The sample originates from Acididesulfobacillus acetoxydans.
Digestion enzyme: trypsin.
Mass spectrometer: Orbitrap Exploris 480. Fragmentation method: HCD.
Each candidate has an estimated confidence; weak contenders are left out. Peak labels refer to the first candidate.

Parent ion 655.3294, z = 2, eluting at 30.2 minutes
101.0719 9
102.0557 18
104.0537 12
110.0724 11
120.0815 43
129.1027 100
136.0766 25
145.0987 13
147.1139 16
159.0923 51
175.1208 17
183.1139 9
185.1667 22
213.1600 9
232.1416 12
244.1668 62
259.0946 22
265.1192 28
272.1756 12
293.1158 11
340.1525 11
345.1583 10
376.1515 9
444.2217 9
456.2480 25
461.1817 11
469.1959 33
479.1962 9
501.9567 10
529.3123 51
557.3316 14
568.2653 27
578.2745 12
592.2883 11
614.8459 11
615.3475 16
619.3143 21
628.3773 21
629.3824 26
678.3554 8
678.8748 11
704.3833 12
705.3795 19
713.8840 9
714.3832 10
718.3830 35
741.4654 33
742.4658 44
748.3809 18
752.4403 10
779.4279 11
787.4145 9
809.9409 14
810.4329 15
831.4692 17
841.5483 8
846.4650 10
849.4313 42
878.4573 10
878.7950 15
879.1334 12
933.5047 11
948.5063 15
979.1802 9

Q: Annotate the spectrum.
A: y1 (147.1139), y2 (244.1668), y4 (456.2480), y5 (619.3143), y6 (718.3830), y7 (831.4692), b2 (293.1158), b3 (479.1962), y1-H2O (129.1027), b3-H2O (461.1817), a1 (102.0557), a2 (265.1192), internal YPD (376.1515), immonium Y (136.0766), immonium W (159.0923)

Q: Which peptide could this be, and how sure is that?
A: EYWIVYPDPK, almost certain, 99%

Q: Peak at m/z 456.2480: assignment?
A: m/z 456.2480 is labelled y4, which refers to the last 4 residues (PDPK), charge 1+.

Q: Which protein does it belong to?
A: Endonuclease, Uma2 (Restriction endonuclease fold) (DEACI_0522, A0A8S0X3Q5), residues 141 to 150.

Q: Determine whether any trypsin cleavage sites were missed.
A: No missed sites.

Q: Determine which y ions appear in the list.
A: y1, y2, y4, y5, y6 and y7.